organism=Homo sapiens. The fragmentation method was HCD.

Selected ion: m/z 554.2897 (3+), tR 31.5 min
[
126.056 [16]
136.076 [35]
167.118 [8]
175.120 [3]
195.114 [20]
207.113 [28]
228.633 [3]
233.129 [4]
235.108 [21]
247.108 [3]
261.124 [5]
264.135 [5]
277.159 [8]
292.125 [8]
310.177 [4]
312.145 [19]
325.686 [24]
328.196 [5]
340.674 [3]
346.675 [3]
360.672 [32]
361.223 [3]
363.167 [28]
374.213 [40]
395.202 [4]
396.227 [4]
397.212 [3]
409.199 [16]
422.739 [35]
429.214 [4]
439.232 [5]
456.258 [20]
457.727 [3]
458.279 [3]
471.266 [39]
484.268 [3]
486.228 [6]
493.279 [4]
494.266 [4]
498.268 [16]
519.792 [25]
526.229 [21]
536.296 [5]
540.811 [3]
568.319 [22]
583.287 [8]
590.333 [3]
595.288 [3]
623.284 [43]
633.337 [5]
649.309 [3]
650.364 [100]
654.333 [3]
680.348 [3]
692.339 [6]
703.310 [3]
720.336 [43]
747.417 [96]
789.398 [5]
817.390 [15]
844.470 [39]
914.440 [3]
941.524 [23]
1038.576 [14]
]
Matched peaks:
- y1, 175.12
- y4, 456.26
- y4++, 228.63
- y5++, 277.16
- y6, 650.36
- y6++, 325.69
- y7, 747.42
- y7++, 374.21
- y8, 844.47
- y8++, 422.74
- y9, 941.52
- y9++, 471.27
- y10, 1038.58
- y10++, 519.79
- y11++, 568.32
- b2, 235.11
- b3, 363.17
- b4, 526.23
- b5, 623.28
- b6, 720.34
- b7, 817.39
- b8, 914.44
- y4-NH3, 439.23
- y6-NH3, 633.34
- b6-NH3, 703.31
- a2, 207.11
- a5, 595.29
- a6, 692.34
- a7, 789.40
- PP-CO internal, 167.12
- PP internal, 195.11
- YP-CO internal, 233.13
- YP internal, 261.12
- imm Y, 136.08
Assignment: AYQYPPPPPPPPPSR - very high
Monoisotopic mass: 1659.8409 Da | Precursor mass error: +3.8 ppm | Bonds covered: 11 of 14 | Precursor neutral mass: 1659.847 Da | Order taken from the database: A1-Y2, P12-S14